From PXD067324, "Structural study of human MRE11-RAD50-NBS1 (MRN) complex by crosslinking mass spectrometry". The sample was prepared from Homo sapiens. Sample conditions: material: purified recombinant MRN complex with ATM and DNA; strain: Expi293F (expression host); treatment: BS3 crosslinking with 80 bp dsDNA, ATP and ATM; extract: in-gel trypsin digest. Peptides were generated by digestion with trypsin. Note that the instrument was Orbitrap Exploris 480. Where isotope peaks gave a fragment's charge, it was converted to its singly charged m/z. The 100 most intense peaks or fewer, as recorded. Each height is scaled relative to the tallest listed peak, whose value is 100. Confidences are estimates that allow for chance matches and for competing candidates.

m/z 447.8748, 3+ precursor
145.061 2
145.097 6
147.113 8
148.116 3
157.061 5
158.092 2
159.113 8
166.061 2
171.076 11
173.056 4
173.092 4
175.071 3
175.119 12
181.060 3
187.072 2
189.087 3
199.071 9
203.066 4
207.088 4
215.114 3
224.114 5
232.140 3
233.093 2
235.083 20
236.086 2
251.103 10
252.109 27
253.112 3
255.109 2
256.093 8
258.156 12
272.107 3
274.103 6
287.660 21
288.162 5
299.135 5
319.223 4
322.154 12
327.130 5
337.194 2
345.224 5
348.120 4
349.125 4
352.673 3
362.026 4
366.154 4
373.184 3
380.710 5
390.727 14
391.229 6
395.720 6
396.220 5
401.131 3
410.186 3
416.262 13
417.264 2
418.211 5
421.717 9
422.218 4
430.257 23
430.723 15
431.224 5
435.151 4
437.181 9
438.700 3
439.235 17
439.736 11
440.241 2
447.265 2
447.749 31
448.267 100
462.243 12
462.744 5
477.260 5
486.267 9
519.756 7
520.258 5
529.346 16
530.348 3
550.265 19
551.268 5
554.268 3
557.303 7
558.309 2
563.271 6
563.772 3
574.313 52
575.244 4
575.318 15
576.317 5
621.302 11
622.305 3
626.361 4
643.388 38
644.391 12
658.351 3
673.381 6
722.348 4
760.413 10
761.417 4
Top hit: ESSDYSVPC[+71.0371]KR
Conf.: strong, 90%
Molecular formula: C55H88N16O21S; Theoretical neutral mass: 1340.6031 Da; Mass error: -0.4 ppm; Intensity explained: 24%; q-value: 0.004; Source protein: Serine-protein kinase ATM (ATM, Q13315); Protein positions: 376-386; Observed mass: 1340.603 Da
Peak identities: y1+ at 175.119, y3+ at 477.260, y4+ at 574.313, y4++ at 287.660, y5+ at 673.381, y5++ at 337.194, y6+ at 760.413, y6++ at 380.710, y7++ at 462.243, y8++ at 519.756, y9++ at 563.271, y1-NH3+ at 158.092, y9-H2O++ at 554.268, b2-H2O+ at 199.071, b4-H2O+ at 401.131, b10-H2O++ at 575.244, a2+ at 189.087, y4++ isotope at 288.162, y7++ isotope at 462.744, y8++ isotope at 520.258, y9++ isotope at 563.772, y4+ isotope at 575.318, y4+ 2nd isotope at 576.317, y6+ isotope at 761.417